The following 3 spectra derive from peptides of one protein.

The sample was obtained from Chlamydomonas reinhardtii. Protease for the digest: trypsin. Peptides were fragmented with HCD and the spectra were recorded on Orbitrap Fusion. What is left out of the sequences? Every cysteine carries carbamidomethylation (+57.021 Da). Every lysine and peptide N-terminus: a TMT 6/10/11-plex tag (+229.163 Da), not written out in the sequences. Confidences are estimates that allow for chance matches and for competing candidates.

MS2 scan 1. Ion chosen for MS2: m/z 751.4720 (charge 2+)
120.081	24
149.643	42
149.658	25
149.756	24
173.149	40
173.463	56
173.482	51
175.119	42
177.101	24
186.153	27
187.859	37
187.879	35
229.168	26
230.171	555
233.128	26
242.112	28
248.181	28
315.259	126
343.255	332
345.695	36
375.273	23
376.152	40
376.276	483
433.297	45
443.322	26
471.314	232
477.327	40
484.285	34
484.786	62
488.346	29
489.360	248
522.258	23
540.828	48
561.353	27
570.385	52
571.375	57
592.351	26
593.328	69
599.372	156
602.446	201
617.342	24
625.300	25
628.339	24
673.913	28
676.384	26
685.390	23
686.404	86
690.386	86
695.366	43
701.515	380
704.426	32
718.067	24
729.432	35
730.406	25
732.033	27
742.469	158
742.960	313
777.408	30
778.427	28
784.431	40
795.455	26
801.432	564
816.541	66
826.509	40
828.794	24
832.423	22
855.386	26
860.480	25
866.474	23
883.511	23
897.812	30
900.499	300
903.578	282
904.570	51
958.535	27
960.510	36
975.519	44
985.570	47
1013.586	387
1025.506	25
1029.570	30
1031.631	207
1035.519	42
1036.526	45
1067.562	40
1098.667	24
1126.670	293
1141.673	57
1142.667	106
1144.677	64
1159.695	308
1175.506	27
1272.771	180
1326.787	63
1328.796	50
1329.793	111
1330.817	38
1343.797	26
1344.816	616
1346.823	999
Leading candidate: LQQSDVLLK (confidence 0.99)
What each peak is: 801.432 b5, 230.171 tag ion, 376.276 y1, 1013.586 b7, 701.515 y4, 343.255 b1, 742.960 precursor-NH3^2, 1159.695 y8, 900.499 b6, 1126.670 b8, 903.578 y6, 489.360 y2, 471.314 b2, 1031.631 y7, 602.446 y3, 742.469 precursor-H2O^2, 599.372 b3, 315.259 a1, 1142.667 y8-NH3, 686.404 b4, 816.541 y5, 1141.673 y8-H2O, 571.375 a3, 443.322 a2, 1098.667 a8

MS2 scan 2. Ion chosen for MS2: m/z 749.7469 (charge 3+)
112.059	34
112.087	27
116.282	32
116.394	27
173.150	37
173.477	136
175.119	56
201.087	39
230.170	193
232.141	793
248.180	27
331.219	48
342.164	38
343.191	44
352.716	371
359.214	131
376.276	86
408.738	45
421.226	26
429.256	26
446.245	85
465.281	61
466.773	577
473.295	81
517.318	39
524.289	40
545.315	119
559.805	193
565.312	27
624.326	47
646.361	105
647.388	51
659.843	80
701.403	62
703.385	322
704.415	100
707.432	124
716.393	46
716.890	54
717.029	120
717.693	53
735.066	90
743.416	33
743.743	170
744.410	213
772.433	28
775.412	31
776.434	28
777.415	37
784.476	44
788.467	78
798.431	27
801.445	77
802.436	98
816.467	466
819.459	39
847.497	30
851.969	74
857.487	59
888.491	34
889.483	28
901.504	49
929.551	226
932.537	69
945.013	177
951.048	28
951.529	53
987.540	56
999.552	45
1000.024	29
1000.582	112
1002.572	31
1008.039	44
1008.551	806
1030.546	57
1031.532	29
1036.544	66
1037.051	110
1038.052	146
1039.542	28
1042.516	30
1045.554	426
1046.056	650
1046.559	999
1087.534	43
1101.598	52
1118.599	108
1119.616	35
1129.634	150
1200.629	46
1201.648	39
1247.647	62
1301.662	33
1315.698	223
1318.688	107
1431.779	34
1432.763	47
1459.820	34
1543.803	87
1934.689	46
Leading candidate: ESVTGLLAEADLDKDGR (confidence 0.99)
What each peak is: 1008.551 b15^2, 232.141 y2, 466.773 y6^2, 816.467 b6, 352.716 y4^2, 703.385 b5, 929.551 b7, 1315.698 b11, 559.805 y8^2, 230.170 tag ion, 945.013 y16^2, 743.743 precursor-H2O^3, 1129.634 b9, 359.214 b1, 545.315 b3, 1000.582 b8, 1037.051 b16^2, 1118.599 y8, 1318.688 y10, 646.361 b4, 704.415 y4, 802.436 y5-NH3, 1543.803 b13, 446.245 b2, 473.295 internal DK, 659.843 y10^2, 801.445 y13^2, 851.969 y14^2, 932.537 y6, 701.403 internal DLDK, 1247.647 y9, 1030.546 y7-NH3, 175.119 y1, 716.890 y11^2 iso1, 901.504 y15^2, 331.219 a1, 624.326 y9^2, 716.393 y11^2, 999.552 b15-H2O^2, 524.289 y7^2, 517.318 a3, 819.459 y5, 201.087 internal AE, 1431.779 y11, 1301.662 y10-NH3, 1000.024 b15-NH3^2, 951.048 b14^2, 112.087 imm. R-NH3

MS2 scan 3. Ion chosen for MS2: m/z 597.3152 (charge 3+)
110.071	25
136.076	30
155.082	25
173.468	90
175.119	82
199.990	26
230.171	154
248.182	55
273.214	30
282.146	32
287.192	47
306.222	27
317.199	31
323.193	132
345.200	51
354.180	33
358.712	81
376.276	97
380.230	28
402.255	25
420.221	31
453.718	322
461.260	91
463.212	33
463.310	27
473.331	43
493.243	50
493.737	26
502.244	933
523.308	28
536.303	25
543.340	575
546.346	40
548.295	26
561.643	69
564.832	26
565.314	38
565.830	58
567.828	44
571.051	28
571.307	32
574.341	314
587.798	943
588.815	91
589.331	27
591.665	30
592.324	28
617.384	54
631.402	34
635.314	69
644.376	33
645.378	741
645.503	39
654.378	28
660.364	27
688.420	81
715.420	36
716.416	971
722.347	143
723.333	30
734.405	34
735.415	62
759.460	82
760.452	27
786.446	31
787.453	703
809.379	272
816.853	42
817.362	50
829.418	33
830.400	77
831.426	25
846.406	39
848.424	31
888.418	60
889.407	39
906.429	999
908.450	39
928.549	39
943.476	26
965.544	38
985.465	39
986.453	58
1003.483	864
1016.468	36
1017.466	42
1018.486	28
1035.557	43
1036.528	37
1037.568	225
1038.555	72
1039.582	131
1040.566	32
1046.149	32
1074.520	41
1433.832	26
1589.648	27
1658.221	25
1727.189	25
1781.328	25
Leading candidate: SGSLAAAPPSSSQASSR (confidence 0.99)
What each peak is: 906.429 y9, 716.416 b6, 502.244 y10^2, 1003.483 y10, 645.378 b5, 787.453 b7, 453.718 y9^2, 574.341 b4, 809.379 y8, 230.171 tag ion, 722.347 y7, 461.260 b3, 759.460 a7, 175.119 y1, 688.420 a6, 635.314 y6, 888.418 y9-H2O, 986.453 y10-NH3, 617.384 a5, 493.243 y10-H2O^2, 1074.520 y11, 546.346 a4, 889.407 y9-NH3, 985.465 y10-H2O, 282.146 internal PPS, 317.199 b1, 420.221 y4, 493.737 y10-NH3^2

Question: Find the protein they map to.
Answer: Uncharacterized protein (CHLRE_01g009500v5, A0A2K3E5B6).

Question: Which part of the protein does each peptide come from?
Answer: LQQSDVLLK (426-434), ESVTGLLAEADLDKDGR (471-487), SGSLAAAPPSSSQASSR (620-636).

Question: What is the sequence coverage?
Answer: 43 out of 764 residues (6%).